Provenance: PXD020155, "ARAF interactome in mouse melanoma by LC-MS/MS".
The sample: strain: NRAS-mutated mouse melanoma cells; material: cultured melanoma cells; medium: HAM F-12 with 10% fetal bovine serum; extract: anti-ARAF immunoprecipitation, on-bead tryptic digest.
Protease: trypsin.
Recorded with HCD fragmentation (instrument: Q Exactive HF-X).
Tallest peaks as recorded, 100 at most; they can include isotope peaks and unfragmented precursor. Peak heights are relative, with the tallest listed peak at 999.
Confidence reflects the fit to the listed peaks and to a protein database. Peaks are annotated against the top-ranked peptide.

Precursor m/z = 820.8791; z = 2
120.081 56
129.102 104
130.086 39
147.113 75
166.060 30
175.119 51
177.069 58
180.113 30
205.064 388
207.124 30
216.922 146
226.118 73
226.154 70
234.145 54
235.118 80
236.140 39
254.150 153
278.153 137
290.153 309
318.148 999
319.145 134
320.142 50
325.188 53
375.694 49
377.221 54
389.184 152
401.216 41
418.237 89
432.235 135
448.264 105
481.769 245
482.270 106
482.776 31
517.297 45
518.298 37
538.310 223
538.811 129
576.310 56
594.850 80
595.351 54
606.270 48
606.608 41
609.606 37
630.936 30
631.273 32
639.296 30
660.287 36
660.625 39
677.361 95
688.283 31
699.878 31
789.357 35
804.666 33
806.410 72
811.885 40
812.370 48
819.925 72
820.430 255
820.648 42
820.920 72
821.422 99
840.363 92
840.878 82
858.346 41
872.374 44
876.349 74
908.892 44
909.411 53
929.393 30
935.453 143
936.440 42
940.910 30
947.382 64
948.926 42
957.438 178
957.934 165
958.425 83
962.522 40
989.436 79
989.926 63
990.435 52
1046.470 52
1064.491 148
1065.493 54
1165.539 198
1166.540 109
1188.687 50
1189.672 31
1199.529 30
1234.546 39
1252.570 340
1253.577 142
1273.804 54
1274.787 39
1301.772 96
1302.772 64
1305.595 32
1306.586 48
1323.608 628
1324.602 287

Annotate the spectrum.
y1-H2O+ (129.10), y1-NH3+ (130.09), y1+ (147.11), a2+ (177.07), b2+ (205.06), b3-CH4SO+ (254.15), y2+ (278.15), a3+ (290.15), b3+ (318.15), b4-CH4SO+ (325.19), y3+ (377.22), b4+ (389.18), y6+ (677.36), y7+ (806.41), precursor-NH3++ (812.37), y8+ (935.45), y9+ (1064.49), y9+ M+1 (1065.49), y10+ (1165.54), y10+ M+1 (1166.54), y11+ (1252.57), y11+ M+1 (1253.58), y12-H2O+ (1305.60), y12-NH3+ (1306.59), y12+ (1323.61), y12+ M+1 (1324.60)

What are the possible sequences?
M(ox)GIASTEEETQAVMK
Match confidence: 0.99

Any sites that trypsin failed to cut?
The peptide contains none.

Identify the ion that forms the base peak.
m/z 318.148 is assigned as b3+, that is, the first 3 residues (MGI), charge 1+.

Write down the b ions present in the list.
b2, b3 and b4.